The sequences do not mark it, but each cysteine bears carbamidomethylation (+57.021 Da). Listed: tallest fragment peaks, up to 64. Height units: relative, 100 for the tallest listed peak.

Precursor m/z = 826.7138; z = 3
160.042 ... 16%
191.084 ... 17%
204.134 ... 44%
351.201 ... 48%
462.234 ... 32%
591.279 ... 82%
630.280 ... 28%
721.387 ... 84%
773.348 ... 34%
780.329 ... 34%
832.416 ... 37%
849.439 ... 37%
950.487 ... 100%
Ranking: not identified
Neutral mass: 2477.120 Da

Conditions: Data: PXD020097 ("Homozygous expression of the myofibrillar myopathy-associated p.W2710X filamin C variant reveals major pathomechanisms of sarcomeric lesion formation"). Biological source: Mus musculus. Experimental condition: material: soleus muscle fiber sarcoplasm, laser-microdissected; extract: tryptic digest. Protease used: trypsin. Instrument of acquisition: Q Exactive.